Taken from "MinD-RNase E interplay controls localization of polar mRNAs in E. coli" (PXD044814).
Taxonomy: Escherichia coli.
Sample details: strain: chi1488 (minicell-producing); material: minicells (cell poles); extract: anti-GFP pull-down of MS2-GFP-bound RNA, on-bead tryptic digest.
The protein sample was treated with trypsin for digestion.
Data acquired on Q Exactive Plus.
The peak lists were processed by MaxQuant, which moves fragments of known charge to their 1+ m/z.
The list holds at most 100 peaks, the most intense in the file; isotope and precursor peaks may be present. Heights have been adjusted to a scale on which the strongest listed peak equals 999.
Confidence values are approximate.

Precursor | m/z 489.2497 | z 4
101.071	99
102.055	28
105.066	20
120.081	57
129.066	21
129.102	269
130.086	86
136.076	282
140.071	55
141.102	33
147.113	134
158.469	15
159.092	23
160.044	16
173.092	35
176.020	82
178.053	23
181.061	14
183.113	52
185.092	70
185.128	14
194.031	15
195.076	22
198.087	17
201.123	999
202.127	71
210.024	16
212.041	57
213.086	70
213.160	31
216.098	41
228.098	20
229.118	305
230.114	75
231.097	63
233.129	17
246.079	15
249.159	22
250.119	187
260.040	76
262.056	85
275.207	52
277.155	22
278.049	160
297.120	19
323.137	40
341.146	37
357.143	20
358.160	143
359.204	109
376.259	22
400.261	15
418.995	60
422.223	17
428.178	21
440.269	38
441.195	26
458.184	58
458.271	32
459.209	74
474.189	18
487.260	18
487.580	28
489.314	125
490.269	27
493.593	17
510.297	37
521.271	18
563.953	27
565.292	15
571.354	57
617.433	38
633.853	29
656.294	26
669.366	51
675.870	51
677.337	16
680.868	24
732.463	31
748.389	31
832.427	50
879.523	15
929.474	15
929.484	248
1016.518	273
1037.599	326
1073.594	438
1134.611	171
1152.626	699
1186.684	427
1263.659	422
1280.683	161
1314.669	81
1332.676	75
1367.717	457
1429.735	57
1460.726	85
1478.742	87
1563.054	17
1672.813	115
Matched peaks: 201.123 = a2, 1152.626 = y10, 1367.717 = y12, 1263.659 = y11-NH3, 1037.599 = y9, 229.118 = b2, 129.102 = y1-H2O, 1134.611 = y10-H2O, 1280.683 = y11, 358.160 = b3, 147.113 = y1, 101.071 = Q immonium, 1478.742 = y13-NH3, 130.086 = y1-NH3, 230.114 = internal TQ, 459.209 = b4, 202.127 = a2 13C, 213.086 = internal ET-H2O, 231.097 = internal ET, 120.081 = F immonium, 275.207 = y2, 216.098 = internal QS, 440.269 = y7^2, 617.433 = y5, 510.297 = y9-H2O^2, 732.463 = y6, 748.389 = y13^2, 102.055 = E immonium, 656.294 = b6-H2O, 441.195 = b4-H2O, 376.259 = y3, 198.087 = internal QS-H2O, 879.523 = y7
Top hit: DLETQSQDGTFDKLTKK
Confidence in the match: very high
PTMs: none; Calculated monoisotopic mass: 1952.9691 Da; Intensity explained: 54%; Backbone bonds with an ion: 13 of 16; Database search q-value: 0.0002; Protein: Small ribosomal subunit protein uS2 (rpsB, P0A7V2); Protein positions: 116-132; Protein's organism: Escherichia coli; Precursor neutral mass: 1952.970 Da